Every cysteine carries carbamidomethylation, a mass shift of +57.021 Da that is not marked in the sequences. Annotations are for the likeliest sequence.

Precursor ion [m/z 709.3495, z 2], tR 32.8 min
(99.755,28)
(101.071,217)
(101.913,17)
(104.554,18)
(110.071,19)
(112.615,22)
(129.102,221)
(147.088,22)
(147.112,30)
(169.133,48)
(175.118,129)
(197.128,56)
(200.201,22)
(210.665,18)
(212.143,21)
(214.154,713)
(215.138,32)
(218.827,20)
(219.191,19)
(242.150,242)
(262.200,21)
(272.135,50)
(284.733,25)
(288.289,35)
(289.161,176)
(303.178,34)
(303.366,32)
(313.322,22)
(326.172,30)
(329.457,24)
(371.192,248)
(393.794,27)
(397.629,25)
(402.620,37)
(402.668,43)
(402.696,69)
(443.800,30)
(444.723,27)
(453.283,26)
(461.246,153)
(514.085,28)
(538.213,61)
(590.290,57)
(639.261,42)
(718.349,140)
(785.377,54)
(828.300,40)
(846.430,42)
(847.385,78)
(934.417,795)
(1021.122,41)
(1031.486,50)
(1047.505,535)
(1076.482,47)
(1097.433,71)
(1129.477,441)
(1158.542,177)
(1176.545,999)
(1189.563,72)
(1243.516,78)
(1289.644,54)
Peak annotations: 147.112 is y1 +K, 934.417 is y6, 1047.505 is y7 +I, 1176.545 is y8 +E, 1289.644 is y9 +L, 242.150 is b2 +QL, 371.192 is b3 +E, 129.102 is y1-18, 1158.542 is y8-18, 101.071 is a1, 214.154 is a2
Plausible peptides:
#1 QLEIEY(+79.97)MKRK (confidence 0.98)
Chemical formula: C59H101N16O20PS
Theoretical neutral mass: 1416.6836 Da
Error: +0.6 ppm
Matched intensity: 61%
Bonds covered: 5 of 9
Protein: Williams-beuren syndrome critical region protein-related (G4VBZ8)
Precursor neutral mass: 1416.684 Da
Residues the ladder does not order: E5-R9

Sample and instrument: The sample was obtained from Schistosoma mansoni. Digest: trypsin. Run on Q Exactive HF.